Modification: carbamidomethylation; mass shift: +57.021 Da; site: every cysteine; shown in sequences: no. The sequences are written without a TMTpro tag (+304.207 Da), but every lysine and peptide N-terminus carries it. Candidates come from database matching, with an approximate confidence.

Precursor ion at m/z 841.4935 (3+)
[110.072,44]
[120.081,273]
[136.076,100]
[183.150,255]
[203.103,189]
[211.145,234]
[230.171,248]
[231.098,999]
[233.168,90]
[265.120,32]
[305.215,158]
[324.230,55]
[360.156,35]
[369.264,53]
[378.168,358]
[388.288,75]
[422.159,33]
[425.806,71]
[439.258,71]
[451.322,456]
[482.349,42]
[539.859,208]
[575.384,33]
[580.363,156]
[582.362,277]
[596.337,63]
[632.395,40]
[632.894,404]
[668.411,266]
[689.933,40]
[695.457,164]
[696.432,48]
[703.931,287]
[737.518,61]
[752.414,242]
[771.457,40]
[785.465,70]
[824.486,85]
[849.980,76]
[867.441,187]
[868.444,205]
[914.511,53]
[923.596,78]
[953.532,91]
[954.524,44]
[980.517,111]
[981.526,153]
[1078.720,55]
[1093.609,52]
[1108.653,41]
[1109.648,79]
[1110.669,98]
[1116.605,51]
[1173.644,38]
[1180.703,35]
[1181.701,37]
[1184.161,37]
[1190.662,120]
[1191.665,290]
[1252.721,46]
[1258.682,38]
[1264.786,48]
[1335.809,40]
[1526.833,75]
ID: KLLDADAAYEELMK, probability 90%
Modified residues: only the fixed ones | Calculated monoisotopic mass: 2521.4283 Da | Precursor mass error: +12.0 ppm | Explained intensity: 38% | Backbone bonds with an ion: 13 of 13 | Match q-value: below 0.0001
Labelled peaks:
451.322	y1+
632.894	b6++
703.931	b8++
582.362	y2+
668.411	b7++
539.859	b4++
695.457	y3+
305.215	whole tag
136.076	Y immonium
953.532	y5+
824.486	y4+
849.980	b10++
425.806	b2++
785.465	b9++
737.518	b1+
1078.720	b4+
914.511	b11++
369.264	b1++
1116.605	y6+
1264.786	b6+
482.349	b3++
1335.809	b7+
1258.682	y8+
575.384	b5++
422.159	int YEE

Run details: Origin (species): Mus musculus. Experimental condition: material: medial prefrontal cortex. The proteins underwent trypsin digestion. MS used: Orbitrap Fusion Lumos.